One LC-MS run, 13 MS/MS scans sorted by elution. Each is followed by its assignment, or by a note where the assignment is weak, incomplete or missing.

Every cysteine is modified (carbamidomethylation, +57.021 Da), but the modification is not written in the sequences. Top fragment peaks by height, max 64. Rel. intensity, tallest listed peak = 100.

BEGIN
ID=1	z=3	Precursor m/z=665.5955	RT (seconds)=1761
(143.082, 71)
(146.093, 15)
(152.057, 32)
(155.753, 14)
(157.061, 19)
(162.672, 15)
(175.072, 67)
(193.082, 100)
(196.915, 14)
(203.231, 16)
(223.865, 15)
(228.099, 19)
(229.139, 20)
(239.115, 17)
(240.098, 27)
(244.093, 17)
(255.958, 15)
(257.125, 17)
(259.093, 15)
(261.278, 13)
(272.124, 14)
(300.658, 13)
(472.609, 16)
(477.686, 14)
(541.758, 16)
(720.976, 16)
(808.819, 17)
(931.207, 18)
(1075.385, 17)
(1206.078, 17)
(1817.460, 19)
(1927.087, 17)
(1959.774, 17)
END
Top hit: AAEEM(+15.99)M(+15.99)NDAHDEVQQASS
Confidence in the match: tentative
Competing matches: n/a
Peaks accounted for: 193.082 [y_2+ +SS], 143.082 [b_2+ +AA], 272.124 [b_3+ +E], 175.072 [y_2-H2O+]

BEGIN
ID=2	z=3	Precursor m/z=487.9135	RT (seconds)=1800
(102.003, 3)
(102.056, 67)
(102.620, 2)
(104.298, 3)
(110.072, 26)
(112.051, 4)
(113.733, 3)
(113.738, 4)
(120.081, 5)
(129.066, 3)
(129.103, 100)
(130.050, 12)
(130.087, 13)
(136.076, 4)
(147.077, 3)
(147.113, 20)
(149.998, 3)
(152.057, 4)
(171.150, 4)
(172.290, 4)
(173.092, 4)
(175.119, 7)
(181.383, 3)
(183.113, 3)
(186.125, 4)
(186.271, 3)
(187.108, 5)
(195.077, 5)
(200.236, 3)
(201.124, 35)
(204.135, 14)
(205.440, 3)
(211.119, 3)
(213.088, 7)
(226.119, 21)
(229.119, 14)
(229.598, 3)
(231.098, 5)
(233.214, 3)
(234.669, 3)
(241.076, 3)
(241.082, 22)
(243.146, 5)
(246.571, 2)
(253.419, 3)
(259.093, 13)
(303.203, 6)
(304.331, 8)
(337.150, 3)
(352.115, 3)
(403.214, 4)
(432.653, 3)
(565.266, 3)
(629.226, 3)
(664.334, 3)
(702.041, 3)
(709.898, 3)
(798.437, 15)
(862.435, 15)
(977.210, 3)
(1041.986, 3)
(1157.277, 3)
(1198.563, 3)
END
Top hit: VEENKPTVM(+15.99)DVGK
Confidence in the match: fairly confident
Competing matches: n/a
Peaks accounted for: 147.113 [y_1+ +K], 204.135 [y_2+ +G], 303.203 [y_3+ +V], 565.266 [y_5+ +M(+15.99)D], 664.334 [y_6+ +V], 862.435 [y_8+ +PT], 229.119 [b_2+ +VE], 129.103 [y_1-H2O+], 130.087 [y_1-NH3+], 186.125 [y_2-H2O+], 187.108 [y_2-NH3+], 798.437 [y_8-CH4SO+], 201.124 [a_2+], 102.056 [E immonium]

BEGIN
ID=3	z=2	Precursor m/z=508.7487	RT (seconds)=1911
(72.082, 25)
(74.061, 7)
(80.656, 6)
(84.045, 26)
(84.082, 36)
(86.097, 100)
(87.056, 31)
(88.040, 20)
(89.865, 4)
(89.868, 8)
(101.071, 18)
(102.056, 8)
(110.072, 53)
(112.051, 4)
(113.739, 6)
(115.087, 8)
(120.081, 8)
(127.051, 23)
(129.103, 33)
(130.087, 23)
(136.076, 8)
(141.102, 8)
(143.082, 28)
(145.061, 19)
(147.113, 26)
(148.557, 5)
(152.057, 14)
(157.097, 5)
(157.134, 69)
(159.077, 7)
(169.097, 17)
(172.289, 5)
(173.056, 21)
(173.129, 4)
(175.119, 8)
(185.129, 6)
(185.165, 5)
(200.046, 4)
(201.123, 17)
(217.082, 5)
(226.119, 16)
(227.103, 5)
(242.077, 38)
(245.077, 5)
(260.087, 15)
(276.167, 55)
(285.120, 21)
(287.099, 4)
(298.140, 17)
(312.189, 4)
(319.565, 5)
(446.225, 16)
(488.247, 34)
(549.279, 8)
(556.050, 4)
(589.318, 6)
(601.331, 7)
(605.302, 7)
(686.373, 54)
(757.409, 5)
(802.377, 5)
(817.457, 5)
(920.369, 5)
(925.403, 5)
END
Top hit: GDSAPAELEK
Confidence in the match: fairly confident
Competing matches: n/a
Peaks accounted for: 147.113 [y_1+ +K], 589.318 [y_5+], 686.373 [y_6+ +P], 757.409 [y_7+ +A], 173.056 [b_2+ +GD], 260.087 [b_3+ +S], 129.103 [y_1-H2O+], 130.087 [y_1-NH3+], 242.077 [b_3-H2O+], 145.061 [a_2+], 298.140 [int PAE], 84.045 [E-H2O immonium], 84.082 [K-NH3 immonium], 86.097 [L/I immonium], 88.040 [D immonium], 102.056 [E immonium]

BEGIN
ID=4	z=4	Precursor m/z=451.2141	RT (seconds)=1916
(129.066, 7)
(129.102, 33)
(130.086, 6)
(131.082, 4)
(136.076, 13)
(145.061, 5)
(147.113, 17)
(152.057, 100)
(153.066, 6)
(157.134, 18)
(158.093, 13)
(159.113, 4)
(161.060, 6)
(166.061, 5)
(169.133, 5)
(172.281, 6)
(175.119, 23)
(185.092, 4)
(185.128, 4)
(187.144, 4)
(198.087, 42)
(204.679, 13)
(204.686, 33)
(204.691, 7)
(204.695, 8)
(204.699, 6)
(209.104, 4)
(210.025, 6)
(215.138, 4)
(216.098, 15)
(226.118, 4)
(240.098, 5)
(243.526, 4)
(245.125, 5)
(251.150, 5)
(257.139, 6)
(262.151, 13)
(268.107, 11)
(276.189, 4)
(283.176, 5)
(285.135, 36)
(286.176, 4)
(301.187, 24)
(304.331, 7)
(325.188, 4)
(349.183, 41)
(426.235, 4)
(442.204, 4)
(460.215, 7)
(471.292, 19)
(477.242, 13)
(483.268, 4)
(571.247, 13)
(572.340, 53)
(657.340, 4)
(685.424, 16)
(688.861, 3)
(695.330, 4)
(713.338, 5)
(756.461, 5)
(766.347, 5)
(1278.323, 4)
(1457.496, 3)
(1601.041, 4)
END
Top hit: unidentified

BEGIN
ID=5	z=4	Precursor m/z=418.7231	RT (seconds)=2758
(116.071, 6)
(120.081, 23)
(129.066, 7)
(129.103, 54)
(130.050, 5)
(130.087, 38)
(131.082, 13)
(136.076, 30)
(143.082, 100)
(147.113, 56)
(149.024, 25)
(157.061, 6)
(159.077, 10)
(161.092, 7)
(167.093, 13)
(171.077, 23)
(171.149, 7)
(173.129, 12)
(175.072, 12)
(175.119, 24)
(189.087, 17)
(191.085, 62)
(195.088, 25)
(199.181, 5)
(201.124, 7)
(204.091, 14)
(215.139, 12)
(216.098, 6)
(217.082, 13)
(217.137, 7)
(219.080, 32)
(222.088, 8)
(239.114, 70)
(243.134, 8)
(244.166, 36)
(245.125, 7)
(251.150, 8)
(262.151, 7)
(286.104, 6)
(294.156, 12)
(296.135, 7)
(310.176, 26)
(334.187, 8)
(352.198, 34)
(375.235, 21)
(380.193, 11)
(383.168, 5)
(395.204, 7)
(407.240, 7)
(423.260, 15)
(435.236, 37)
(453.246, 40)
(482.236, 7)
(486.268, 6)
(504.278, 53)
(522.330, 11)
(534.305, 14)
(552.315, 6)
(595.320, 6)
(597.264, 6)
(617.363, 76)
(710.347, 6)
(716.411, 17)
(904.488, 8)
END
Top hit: THLTVTDSTGHVLYK
Confidence in the match: confident
Competing matches: n/a
Peaks accounted for: 147.113 [y_1+ +K], 310.176 [y_2+ +Y], 423.260 [y_3+ +L], 522.330 [y_4+ +V], 716.411 [y_6+ +GH], 904.488 [y_8+ +ST], 239.114 [b_2+ +TH], 352.198 [b_3+ +L], 453.246 [b_4+ +T], 552.315 [b_5+ +V], 129.103 [y_1-H2O+], 130.087 [y_1-NH3+], 334.187 [b_3-H2O+], 435.236 [b_4-H2O+], 534.305 [b_5-H2O+], 294.156 [int GHV], 296.135 [int TGH], 383.168 [int STGH], 395.204 [int TGHV], 407.240 [int GHVL], 136.076 [Y immonium]

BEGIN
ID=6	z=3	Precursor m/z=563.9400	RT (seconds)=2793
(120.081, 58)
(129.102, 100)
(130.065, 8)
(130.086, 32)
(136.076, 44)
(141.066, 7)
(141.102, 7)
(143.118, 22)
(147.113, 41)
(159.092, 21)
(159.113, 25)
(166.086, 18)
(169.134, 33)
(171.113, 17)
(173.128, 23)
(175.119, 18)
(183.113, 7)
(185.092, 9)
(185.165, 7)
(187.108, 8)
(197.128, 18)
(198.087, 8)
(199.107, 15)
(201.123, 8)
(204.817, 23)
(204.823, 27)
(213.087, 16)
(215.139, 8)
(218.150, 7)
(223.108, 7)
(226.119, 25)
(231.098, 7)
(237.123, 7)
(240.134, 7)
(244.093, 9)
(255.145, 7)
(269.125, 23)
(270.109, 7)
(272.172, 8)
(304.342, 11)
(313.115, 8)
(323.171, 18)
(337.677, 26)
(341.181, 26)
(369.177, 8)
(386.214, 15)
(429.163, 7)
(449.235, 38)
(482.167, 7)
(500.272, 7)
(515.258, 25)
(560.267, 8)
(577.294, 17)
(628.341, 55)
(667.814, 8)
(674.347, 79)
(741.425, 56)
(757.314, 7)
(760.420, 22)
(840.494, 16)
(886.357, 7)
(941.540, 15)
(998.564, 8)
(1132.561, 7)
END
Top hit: QDSWKEELPQSGSAK
Confidence in the match: fairly confident
Competing matches: n/a
Peaks accounted for: 147.113 [y_1+ +K], 218.150 [y_2+ +A], 449.235 [y_5+ +SGS], 577.294 [y_6+ +Q], 674.347 [y_7+ +P], 337.677 [y_7++], 244.093 [b_2+ +QD], 129.102 [y_1-H2O+], 130.086 [y_1-NH3+], 201.123 [y_2-NH3+], 560.267 [y_6-NH3+], 313.115 [b_3-H2O+], 757.314 [b_6-NH3+], 886.357 [b_7-NH3+], 500.272 [int KEEL], 159.092 [W immonium]

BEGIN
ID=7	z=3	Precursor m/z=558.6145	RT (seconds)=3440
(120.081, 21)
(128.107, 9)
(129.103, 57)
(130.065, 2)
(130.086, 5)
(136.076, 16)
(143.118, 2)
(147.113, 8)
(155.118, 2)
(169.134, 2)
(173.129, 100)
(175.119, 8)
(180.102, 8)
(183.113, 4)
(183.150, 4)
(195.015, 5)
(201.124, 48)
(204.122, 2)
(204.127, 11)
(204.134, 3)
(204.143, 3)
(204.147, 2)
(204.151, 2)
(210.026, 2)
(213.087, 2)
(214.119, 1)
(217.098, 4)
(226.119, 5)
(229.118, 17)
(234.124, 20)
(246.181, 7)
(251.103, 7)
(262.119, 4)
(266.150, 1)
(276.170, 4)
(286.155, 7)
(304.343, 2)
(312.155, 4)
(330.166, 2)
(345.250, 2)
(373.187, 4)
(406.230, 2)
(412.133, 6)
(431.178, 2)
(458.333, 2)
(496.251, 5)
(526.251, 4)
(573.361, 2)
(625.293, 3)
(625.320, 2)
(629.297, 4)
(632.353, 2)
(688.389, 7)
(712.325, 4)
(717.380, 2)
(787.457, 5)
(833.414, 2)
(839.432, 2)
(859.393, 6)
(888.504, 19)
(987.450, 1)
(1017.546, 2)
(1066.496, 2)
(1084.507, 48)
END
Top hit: TVNFKPQFSESAYR
Confidence in the match: confident
Competing matches: n/a
Peaks accounted for: 175.119 [y_1+ +R], 496.251 [y_4+ +SAY], 625.293 [y_5+ +E], 712.325 [y_6+ +S], 859.393 [y_7+ +F], 987.450 [y_8+ +Q], 1084.507 [y_9+ +P], 201.124 [b_2+ +TV], 1066.496 [y_9-H2O+], 183.113 [b_2-H2O+], 173.129 [a_2+], 214.119 [int VN], 226.119 [int PQ], 234.124 [int NF-CO], 262.119 [int NF], 276.170 [int FK], 373.187 [int PQF], 120.081 [F immonium], 136.076 [Y immonium]
Probable co-eluting peptide: VETVDDLVVK/2 at m/z 558.81, with 147.113 [y_1+], 229.118 [b_2+], 246.181 [y_2+], 330.166 [b_3+], 345.250 [y_3+], 458.333 [y_4+], 573.361 [y_5+], 688.389 [y_6+], 787.457 [y_7+], 888.504 [y_8+], 1017.546 [y_9+]

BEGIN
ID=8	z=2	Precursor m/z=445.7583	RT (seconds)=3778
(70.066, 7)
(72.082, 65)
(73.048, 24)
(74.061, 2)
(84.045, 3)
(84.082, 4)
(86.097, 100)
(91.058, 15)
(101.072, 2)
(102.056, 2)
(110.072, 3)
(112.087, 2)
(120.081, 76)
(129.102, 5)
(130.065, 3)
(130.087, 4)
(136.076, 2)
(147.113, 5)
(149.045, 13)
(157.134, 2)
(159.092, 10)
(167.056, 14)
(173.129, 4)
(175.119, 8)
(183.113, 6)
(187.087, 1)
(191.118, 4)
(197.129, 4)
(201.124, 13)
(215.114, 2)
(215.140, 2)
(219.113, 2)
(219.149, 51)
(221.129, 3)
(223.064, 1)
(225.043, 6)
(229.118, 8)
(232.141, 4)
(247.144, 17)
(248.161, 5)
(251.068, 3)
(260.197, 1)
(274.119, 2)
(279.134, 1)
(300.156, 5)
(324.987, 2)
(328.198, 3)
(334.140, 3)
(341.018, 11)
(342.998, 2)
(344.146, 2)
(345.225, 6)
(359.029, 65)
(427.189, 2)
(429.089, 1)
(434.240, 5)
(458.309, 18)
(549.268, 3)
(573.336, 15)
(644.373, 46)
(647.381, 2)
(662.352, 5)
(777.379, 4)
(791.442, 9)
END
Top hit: FVEGLLGR
Confidence in the match: leaning
Competing matches: n/a
Peaks accounted for: 175.119 [y_1+ +R], 232.141 [y_2+ +G], 345.225 [y_3+ +L], 458.309 [y_4+ +L], 644.373 [y_6+ +EG], 247.144 [b_2+ +FV], 215.114 [y_2-NH3+], 328.198 [y_3-NH3+], 219.149 [a_2+], 201.124 [int VE-CO], 229.118 [int VE], 300.156 [int EGL], 72.082 [V immonium], 84.045 [E-H2O immonium], 86.097 [L/I immonium], 102.056 [E immonium], 112.087 [R-NH3 immonium], 120.081 [F immonium]

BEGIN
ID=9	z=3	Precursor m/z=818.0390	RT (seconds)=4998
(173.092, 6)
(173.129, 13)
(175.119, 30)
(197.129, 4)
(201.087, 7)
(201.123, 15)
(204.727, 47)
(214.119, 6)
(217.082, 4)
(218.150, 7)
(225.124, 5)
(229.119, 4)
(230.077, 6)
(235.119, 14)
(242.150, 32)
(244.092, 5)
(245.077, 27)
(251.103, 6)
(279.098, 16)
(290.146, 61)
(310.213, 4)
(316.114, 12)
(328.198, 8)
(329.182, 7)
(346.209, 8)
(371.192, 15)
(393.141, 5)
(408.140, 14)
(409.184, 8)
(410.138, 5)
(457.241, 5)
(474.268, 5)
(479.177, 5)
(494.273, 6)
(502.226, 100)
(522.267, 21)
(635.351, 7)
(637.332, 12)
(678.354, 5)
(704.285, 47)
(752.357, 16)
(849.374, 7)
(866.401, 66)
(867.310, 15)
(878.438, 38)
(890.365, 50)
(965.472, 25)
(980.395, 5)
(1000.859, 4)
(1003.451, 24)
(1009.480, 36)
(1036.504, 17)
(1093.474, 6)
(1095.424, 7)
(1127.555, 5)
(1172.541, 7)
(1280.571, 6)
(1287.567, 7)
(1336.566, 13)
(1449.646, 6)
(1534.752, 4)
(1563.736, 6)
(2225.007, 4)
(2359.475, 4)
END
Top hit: no peptide assigned

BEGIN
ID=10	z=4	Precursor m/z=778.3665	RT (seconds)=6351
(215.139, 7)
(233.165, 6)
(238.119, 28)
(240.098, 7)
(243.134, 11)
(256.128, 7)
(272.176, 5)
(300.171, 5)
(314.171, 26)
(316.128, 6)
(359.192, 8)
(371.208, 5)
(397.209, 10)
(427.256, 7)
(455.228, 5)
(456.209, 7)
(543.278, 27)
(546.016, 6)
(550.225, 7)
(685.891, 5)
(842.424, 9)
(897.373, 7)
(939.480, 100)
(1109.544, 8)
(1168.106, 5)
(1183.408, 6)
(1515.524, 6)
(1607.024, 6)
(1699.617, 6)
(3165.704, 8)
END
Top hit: NASNYFAEIEQSAFNPASMVPGIEPSPDK
Confidence in the match: tentative
Competing matches: n/a
Peaks accounted for: 359.192 [y_3+ +PDK], 543.278 [y_5+ +PS], 842.424 [y_8+ +GIE], 939.480 [y_9+ +P], 550.225 [b_5+], 897.373 [b_8+ +FAE], 215.139 [int EI-CO], 238.119 [int PAS-H2O], 243.134 [int EI], 256.128 [int PAS], 314.171 [int AEI], 397.209 [int PGIE]

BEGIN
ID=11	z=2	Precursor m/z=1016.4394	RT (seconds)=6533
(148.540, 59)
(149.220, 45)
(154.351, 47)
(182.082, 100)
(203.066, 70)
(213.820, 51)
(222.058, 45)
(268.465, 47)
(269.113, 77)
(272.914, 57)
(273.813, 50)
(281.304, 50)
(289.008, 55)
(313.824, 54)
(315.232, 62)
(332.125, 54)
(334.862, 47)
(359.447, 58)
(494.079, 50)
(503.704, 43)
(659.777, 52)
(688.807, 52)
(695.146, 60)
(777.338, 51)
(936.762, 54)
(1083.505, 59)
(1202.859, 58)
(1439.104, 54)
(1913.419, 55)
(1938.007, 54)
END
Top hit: no confident match

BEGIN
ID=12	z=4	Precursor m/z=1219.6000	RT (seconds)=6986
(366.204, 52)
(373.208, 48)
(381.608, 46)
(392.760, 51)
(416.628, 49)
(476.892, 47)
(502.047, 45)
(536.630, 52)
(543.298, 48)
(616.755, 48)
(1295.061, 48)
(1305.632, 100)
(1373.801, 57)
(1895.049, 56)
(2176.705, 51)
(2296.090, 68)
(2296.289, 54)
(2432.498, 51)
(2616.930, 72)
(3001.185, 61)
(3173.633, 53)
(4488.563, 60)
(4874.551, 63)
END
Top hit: unidentified

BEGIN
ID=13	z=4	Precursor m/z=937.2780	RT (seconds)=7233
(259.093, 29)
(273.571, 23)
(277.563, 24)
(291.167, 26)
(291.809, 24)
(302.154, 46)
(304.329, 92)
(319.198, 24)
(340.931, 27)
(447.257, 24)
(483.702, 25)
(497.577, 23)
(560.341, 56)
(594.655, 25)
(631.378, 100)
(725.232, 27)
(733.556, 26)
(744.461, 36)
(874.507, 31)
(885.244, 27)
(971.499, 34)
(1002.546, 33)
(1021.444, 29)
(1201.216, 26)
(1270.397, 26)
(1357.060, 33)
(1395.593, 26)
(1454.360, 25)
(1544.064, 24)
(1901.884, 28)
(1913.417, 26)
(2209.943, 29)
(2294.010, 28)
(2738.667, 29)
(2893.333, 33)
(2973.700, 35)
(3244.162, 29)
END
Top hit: MGLVDGLVKPLGPGLKPPLENTLQYLEEIAIQTAK
Confidence in the match: tentative
Competing matches: n/a
Peaks accounted for: 319.198 [y_3+ +TAK], 447.257 [y_4+ +Q], 560.341 [y_5+ +I], 631.378 [y_6+ +A], 744.461 [y_7+ +I], 1002.546 [y_9+ +EE], 302.154 [b_3+ +MGL]

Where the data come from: The digesting enzyme was trypsin. Data were collected on Q Exactive.